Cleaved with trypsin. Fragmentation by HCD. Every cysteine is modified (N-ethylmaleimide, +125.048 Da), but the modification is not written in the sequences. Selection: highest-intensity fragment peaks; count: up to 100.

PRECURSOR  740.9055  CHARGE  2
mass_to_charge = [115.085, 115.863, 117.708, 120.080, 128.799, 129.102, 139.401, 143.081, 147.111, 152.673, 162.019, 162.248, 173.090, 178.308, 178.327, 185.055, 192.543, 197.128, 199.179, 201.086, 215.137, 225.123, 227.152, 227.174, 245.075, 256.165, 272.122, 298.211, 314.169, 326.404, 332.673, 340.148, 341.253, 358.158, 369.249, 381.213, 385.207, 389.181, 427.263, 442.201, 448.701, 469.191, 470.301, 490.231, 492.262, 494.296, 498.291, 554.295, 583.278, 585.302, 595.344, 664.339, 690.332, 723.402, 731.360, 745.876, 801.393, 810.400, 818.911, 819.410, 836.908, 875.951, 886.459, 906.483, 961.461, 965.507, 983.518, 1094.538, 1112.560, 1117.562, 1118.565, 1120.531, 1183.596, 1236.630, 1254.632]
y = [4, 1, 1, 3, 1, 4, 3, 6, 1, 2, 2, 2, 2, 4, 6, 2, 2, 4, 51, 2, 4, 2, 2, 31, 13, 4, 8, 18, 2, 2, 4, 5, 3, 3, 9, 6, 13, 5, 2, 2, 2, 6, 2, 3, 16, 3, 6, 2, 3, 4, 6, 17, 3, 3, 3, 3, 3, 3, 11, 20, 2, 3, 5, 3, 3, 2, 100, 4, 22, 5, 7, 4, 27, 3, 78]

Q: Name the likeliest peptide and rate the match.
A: {"LIAAEPYQTISFK": 0.99}

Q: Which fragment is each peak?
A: {"115.09": "int(AA-CO)", "120.08": "Imm-F", "129.10": "y1-H2O", "143.08": "int(AA)", "147.11": "y1", "173.09": "int(AE-CO)", "197.13": "int(TI-H2O)", "199.18": "a2", "201.09": "int(AE)", "215.14": "int(TI)", "227.17": "b2", "256.17": "int(IAA)", "272.12": "int(AAE)", "298.21": "b3", "341.25": "a4", "369.25": "b4", "381.21": "y3", "385.21": "int(IAAE)", "389.18": "int(PYQ)", "490.23": "int(PYQT)", "492.26": "y8 2+", "494.30": "y4", "498.29": "b5", "595.34": "b6", "723.40": "y6", "886.46": "b8", "965.51": "y8-H2O", "983.52": "y8", "1112.56": "y9", "1183.60": "y10", "1236.63": "y11-H2O", "1254.63": "y11"}

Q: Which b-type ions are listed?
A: b2, b3, b4, b5, b6 and b8.

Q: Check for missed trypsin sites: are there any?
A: None.

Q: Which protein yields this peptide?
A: BY PROTMAP: gi|342320986|gb|EGU12924.1| Splicing factor 3a [Rhodotorula glutinis ATCC 204091] (FGENESH: predicted gene_5.416, A0A0K3CEN4, Rhodotorula toruloides), residues 190 to 202 (not unique: other genes encoding it, 2).

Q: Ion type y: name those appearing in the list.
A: y1, y3, y4, y6, y8, y9, y10 and y11.